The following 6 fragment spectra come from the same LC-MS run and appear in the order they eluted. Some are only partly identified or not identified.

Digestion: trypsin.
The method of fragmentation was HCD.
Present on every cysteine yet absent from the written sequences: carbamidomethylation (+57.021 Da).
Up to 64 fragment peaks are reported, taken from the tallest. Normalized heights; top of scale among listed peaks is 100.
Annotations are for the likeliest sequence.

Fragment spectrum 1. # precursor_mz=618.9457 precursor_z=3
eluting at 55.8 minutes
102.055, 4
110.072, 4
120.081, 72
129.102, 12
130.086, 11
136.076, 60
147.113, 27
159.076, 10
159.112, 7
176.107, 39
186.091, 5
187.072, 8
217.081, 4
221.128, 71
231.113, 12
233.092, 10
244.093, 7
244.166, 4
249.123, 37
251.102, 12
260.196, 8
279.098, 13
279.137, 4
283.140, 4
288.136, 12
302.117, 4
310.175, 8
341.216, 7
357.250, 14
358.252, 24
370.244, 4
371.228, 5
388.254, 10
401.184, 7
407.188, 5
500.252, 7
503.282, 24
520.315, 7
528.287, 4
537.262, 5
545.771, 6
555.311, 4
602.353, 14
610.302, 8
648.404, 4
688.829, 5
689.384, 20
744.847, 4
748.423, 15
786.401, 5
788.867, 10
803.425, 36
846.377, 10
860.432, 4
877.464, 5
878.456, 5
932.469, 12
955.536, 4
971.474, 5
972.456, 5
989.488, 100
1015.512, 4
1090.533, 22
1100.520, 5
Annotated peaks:
| m/z | ion |
|---|---|
| 147.113 | y1 |
| 310.175 | y2 |
| 520.315 | y4 |
| 648.404 | y5 |
| 878.456 | y7 |
| 1015.512 | y8 |
| 688.829 | y11^2 |
| 788.867 | y13^2 |
| 846.377 | y14^2 |
| 279.098 | b2 |
| 129.102 | y1-H2O |
| 130.086 | y1-NH3 |
| 503.282 | y4-NH3 |
| 744.847 | y12-NH3^2 |
| 251.102 | a2 |
| 102.055 | E immonium |
| 110.072 | H immonium |
| 136.076 | Y immonium |
Candidate sequences:
1. YDAEEMTHDDKPLYK (99%)

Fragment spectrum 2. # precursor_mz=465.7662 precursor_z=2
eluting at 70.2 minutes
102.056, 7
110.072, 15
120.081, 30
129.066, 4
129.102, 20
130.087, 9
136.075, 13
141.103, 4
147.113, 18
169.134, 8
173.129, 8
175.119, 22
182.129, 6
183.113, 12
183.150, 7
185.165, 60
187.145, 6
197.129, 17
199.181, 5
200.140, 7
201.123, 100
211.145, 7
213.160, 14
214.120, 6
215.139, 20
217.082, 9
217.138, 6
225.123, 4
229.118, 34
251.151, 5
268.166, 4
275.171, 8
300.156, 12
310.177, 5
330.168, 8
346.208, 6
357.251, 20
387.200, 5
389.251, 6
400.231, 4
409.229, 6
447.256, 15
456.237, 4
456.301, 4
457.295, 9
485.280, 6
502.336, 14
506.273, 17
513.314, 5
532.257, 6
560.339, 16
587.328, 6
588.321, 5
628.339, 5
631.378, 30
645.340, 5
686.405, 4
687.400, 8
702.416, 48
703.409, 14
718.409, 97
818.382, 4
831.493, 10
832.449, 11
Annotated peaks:
| m/z | ion |
|---|---|
| 147.113 | y1 |
| 275.171 | y3 |
| 346.208 | y4 |
| 447.256 | y5 |
| 560.339 | y6 |
| 631.378 | y7 |
| 702.416 | y8 |
| 229.118 | b2 |
| 300.156 | b3 |
| 129.102 | y1-H2O |
| 130.087 | y1-NH3 |
| 200.140 | y2-H2O |
| 201.123 | a2 |
Candidate sequences:
1. DLAALTAGAK (99%)

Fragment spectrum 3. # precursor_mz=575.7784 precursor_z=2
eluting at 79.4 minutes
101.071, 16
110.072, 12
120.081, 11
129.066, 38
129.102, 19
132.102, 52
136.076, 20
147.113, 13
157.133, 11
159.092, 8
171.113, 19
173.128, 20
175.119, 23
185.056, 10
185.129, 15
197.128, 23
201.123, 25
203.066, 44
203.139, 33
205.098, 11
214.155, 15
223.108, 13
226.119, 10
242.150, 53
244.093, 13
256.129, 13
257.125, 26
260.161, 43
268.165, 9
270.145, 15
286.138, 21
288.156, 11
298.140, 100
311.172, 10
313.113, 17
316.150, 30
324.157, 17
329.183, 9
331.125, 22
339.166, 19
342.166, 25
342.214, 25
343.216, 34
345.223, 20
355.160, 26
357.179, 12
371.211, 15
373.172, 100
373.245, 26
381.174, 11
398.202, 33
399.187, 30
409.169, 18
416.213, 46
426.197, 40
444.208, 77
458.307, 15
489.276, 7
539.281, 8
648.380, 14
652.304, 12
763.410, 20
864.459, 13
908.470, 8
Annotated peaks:
| m/z | ion |
|---|---|
| 175.119 | y1 |
| 345.223 | y3 |
| 458.307 | y4 |
| 648.380 | y5 |
| 763.410 | y6 |
| 864.459 | y7 |
| 159.092 | W immonium |
Candidate sequences:
1. GDNTDW[Trp->Kynurenin]LGIR (40%)
2. none of these (60%)

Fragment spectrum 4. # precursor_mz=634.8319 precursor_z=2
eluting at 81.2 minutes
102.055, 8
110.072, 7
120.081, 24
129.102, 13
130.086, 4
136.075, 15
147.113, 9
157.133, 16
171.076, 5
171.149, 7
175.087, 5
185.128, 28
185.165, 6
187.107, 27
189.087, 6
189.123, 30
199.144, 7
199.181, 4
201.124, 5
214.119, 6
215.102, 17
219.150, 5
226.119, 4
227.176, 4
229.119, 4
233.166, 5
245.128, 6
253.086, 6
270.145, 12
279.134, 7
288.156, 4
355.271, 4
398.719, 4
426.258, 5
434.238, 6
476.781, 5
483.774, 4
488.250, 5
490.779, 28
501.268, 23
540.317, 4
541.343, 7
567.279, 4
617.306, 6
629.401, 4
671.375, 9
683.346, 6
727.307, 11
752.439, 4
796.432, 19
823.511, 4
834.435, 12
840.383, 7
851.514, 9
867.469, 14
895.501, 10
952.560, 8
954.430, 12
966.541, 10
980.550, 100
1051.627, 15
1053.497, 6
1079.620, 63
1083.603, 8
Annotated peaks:
| m/z | ion |
|---|---|
| 147.113 | y1 |
| 501.268 | y4 |
| 671.375 | y6 |
| 834.435 | y7 |
| 189.087 | b2 |
| 288.156 | b3 |
| 129.102 | y1-H2O |
| 130.086 | y1-NH3 |
| 171.076 | b2-H2O |
| 270.145 | b3-H2O |
| 102.055 | E immonium |
| 120.081 | F immonium |
| 136.075 | Y immonium |
Candidate sequences:
1. TSVFYGLPQEK (95%)

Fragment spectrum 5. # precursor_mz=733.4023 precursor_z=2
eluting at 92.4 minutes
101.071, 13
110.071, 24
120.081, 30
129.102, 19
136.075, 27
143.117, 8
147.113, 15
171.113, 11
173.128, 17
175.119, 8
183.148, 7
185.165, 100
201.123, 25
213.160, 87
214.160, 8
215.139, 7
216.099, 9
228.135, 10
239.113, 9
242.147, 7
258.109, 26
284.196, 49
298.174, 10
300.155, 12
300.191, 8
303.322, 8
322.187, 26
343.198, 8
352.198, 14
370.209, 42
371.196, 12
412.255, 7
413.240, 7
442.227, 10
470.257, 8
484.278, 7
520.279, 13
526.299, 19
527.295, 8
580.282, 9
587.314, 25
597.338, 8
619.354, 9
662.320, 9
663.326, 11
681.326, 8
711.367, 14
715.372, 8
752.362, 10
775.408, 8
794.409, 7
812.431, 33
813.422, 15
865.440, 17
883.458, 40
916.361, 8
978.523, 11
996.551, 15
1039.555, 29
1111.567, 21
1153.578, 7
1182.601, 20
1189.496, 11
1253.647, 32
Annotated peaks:
| m/z | ion |
|---|---|
| 370.209 | y3 |
| 526.299 | y5 |
| 597.338 | y6 |
| 711.367 | y7 |
| 812.431 | y8 |
| 883.458 | y9 |
| 442.227 | y9^2 |
| 996.551 | y10 |
| 1111.567 | y11 |
| 1182.601 | y12 |
| 1253.647 | y13 |
| 213.160 | b2 |
| 284.196 | b3 |
| 470.257 | b5 |
| 215.139 | y2-H2O |
| 352.198 | y3-H2O |
| 794.409 | y8-H2O |
| 865.440 | y9-H2O |
| 978.523 | y10-H2O |
| 185.165 | a2 |
| 143.117 | internal-VA-CO |
| 171.113 | internal-VA |
| 216.099 | internal-TN |
| 228.135 | internal-AGV |
| 239.113 | internal-HT |
| 242.147 | internal-VAA |
| 258.109 | internal-AAD |
| 300.155 | internal-ADL |
| 110.071 | H immonium |
| 214.160 | b2 isotope |
Candidate sequences:
1. LVAADLATNAGVHTL (99%)

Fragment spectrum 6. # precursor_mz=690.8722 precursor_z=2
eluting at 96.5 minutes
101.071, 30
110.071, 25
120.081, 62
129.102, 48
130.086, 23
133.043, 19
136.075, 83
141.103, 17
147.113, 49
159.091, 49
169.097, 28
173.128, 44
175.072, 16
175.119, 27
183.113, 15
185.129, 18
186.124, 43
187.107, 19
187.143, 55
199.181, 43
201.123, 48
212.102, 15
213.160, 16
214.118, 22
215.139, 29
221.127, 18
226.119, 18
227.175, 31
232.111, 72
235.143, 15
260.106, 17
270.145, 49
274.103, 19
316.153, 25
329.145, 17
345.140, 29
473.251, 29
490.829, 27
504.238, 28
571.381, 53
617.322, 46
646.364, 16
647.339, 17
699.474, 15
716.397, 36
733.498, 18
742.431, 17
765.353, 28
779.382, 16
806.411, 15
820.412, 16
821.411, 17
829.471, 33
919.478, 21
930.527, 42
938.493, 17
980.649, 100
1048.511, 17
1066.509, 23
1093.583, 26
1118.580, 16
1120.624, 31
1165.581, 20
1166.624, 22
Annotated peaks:
| m/z | ion |
|---|---|
| 147.113 | y1 |
| 504.238 | y5 |
| 617.322 | y6 |
| 716.397 | y7 |
| 829.471 | y8 |
| 930.527 | y9 |
| 1093.583 | y10 |
| 175.072 | b2 |
| 129.102 | y1-H2O |
| 130.086 | y1-NH3 |
| 186.124 | y2-H2O |
| 187.107 | y2-NH3 |
| 270.145 | b3-H2O |
| 647.339 | b6-H2O |
| 136.075 | Y immonium |
Candidate sequences:
1. SSLYTLVINDAGK (99%)